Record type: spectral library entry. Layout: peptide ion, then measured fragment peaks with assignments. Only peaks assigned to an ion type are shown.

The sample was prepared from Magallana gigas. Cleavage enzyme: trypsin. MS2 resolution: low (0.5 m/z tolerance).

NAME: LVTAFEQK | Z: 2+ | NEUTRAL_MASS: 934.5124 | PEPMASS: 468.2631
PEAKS
185.2 (0.131) [a2]
213.1 (0.163) [b2]
314.3 (0.044) [b3]
367.3 (0.031) [b4-18]
385.3 (0.024) [b4]
459.4 (1.000) [parent-18^2]
532.3 (0.018) [b5]
551.2 (0.069) [y4]
552.1 (0.030) [y4+i]
622.3 (0.073) [y5]
723.3 (0.730) [y6]
724.3 (0.056) [y6+i]
$$$$
ID confidence: 0.90

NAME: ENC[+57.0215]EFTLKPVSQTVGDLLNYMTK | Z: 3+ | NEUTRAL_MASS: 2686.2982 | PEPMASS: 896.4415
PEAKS
656.3 (0.266) [y5]
657.4 (0.117) [y5+i]
767.9 (0.115) [b13^2]
769.4 (0.334) [y6]
770.4 (0.124) [y6+i]
817.6 (0.105) [b14^2]
833.7 (0.304) [y15^2]
877.4 (0.151) [b7-17]
882.5 (0.113) [y7]
954.2 (0.157) [y17^2]
997.5 (0.295) [y8]
1004.8 (0.254) [y18^2]
1016.6 (0.129) [b18^2]
1054.5 (1.000) [y9]
1055.5 (0.503) [y9+i]
1078.3 (0.227) [y19^2]
1142.8 (0.113) [y20^2]
1153.6 (0.188) [y10]
1154.8 (0.174) [y10+i]
1222.6 (0.093) [y21^2]
$$$$
ID confidence: 0.99

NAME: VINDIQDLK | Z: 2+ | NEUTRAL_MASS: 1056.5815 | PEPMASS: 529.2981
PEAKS
185.2 (0.151) [a2]
213.2 (0.149) [b2]
260.2 (0.057) [y2]
327.3 (0.039) [b3]
375.3 (0.050) [y3]
442.3 (0.072) [b4]
486.3 (0.027) [y4-17]
503.3 (0.104) [y4]
520.4 (0.348) [parent-18^2]
616.4 (0.053) [y5]
683.4 (0.036) [b6]
731.4 (0.137) [y6]
798.4 (0.068) [b7]
845.4 (1.000) [y7]
846.4 (0.223) [y7+i]
911.4 (0.044) [b8]
958.5 (0.031) [y8]
$$$$
ID confidence: 0.99

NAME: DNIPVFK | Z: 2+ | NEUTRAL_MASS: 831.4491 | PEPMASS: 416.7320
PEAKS
147.2 (0.064) [y1]
202.1 (0.021) [a2]
212.1 (0.061) [b2-18]
230.1 (0.346) [b2]
294.2 (0.081) [y2]
315.2 (0.101) [a3]
325.2 (0.045) [b3-18]
343.3 (0.273) [b3]
393.3 (0.034) [y3]
408.1 (0.682) [parent-18^2]
490.3 (1.000) [y4]
491.3 (0.078) [y4+i]
522.3 (0.050) [b5-17]
539.2 (0.044) [b5]
603.4 (0.439) [y5]
604.4 (0.042) [y5+i]
669.3 (0.080) [b6-17]
686.4 (0.081) [b6]
$$$$
ID confidence: 0.99

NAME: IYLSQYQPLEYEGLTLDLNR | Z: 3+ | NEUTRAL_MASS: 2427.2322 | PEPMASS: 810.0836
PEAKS
517.3 (0.469) [y4]
630.4 (0.370) [y5]
731.5 (0.437) [y6]
732.5 (0.196) [y6+i]
767.0 (0.625) [y13^2]
768.5 (0.202) [b6]
896.5 (0.634) [b7]
897.5 (0.178) [b7+i]
900.1 (0.773) [b15^2]
901.5 (0.306) [y8]
912.6 (0.145) [y15^2]
947.7 (1.000) [b16-18^2]
956.6 (0.262) [b16^2]
1020.1 (0.219) [y17^2]
1070.8 (0.299) [b18^2]
1106.6 (0.130) [b9]
1127.8 (0.129) [b19^2]
1235.6 (0.234) [b10]
1236.6 (0.125) [b10+i]
$$$$
ID confidence: 0.99